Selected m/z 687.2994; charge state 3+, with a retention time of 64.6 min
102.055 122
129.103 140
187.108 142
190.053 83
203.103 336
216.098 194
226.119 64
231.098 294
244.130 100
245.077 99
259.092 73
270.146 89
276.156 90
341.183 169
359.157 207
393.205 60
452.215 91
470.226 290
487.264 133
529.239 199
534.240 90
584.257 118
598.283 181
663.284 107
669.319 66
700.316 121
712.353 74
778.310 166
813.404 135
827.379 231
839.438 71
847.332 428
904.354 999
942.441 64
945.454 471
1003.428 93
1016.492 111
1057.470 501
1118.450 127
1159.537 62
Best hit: TEDKPEIEDVGS(-18.01)DEEEEK
Assignment confidence: 75%
Also possible: TEDKPEIEDVGSD(-18.01)EEEEK 10%
The doubt is over which residue is modified.
From protein: Heat shock protein HSP 90-alpha (HSP90AA1, P11501) | Protein positions: 248-265
Ion assignments for the leading candidate: 102.055 imm. E, 129.103 y1-18, 203.103 y3^2+, 226.119 int. VGS(-18.01), 231.098 b2, 244.130 int. DK, 245.077 int. ED, 259.092 int. EE, 276.156 y2, 341.183 int. DKP, 470.226 int. EDKP, 529.239 b9^2+, 534.240 y4, 584.257 int. PEIED, 598.283 b11-18^2+, 663.284 y5, 700.316 b6, 778.310 y6, 813.404 b7, 847.332 y7, 904.354 y8, 942.441 b8, 1003.428 y9, 1057.470 b9, 1118.450 y10

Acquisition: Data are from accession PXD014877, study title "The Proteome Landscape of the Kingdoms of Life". Sample conditions: organism: Gallus gallus; fraction: high-pH fraction 7. Digestion: trypsin. MS2 spectra: HCD, acquired on Q Exactive.